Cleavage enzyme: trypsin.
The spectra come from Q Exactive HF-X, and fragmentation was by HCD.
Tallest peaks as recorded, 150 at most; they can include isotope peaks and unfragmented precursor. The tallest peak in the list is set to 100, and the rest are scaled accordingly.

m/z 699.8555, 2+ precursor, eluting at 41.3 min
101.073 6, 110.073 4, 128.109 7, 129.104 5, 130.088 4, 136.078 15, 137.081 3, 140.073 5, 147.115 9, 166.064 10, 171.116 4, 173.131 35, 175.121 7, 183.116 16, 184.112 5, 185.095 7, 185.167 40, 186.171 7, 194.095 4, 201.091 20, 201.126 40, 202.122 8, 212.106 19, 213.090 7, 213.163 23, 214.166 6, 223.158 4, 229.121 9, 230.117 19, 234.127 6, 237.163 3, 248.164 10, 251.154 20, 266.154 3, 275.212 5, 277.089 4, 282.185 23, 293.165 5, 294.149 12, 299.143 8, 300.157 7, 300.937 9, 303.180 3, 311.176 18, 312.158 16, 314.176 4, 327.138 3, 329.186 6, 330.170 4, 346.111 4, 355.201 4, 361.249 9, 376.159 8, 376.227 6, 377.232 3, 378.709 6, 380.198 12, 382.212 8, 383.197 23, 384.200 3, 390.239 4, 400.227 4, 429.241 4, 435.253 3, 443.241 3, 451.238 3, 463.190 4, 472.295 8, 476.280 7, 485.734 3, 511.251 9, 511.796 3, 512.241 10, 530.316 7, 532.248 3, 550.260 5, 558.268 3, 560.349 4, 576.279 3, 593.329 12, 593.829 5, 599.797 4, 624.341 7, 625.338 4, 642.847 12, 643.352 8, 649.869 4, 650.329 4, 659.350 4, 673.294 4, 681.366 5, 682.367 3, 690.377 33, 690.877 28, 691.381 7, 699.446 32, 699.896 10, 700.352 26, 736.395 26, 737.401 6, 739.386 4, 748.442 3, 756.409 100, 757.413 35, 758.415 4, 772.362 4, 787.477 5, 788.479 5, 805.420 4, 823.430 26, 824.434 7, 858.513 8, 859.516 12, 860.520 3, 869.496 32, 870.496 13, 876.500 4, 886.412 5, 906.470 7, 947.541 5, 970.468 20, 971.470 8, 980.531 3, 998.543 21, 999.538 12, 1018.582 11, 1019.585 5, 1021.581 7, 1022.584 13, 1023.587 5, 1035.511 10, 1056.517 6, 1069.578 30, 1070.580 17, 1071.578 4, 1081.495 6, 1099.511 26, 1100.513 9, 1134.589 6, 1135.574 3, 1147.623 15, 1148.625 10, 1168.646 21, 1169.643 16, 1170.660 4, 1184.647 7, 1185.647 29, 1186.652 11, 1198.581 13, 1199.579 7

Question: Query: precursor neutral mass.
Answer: Evaluating 2 × (m/z − 1.00728) gives 1397.696 Da.

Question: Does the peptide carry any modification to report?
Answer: Yes (oxidation on M5).

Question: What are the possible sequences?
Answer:
  VTVEM[Oxidation]SPYDLTK 0.99

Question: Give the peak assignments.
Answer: 129.104: y1-H2O, 130.088: y1-NH3, 136.078: imm Y, 137.081: imm Y+i, 147.115: y1, 173.131: a2, 183.116: b2-H2O, 201.126: b2, 248.164: y2, 282.185: b3-H2O, 312.158: internal TVE-H2O, 330.170: internal TVE, 361.249: y3, 376.159: internal VEM[Oxidation], 429.241: b4, 463.190: internal VEM[Oxidation]S, 476.280: y4, 485.734: y8(2+), 550.260: y9(2+), 558.268: b5-H2O, 576.279: b5, 599.797: y10(2+), 736.395: y6, 737.401: y6+i, 805.420: y7-H2O, 823.430: y7, 824.434: y7+i, 906.470: y8-CH4SO, 970.468: y8, 971.470: y8+i, 1035.511: y9-CH4SO, 1081.495: y9-H2O, 1099.511: y9, 1100.513: y9+i, 1134.589: y10-CH4SO, 1198.581: y10, 1199.579: y10+i
Looks chimeric with: QTVAELPENIQR (2+), giving 175.121: y1, 230.117: b2, 303.180: y2, 329.186: b3, 400.227: b4, 756.409: y6, 869.496: y7, 998.543: y8, 1069.578: y9, 1168.646: y10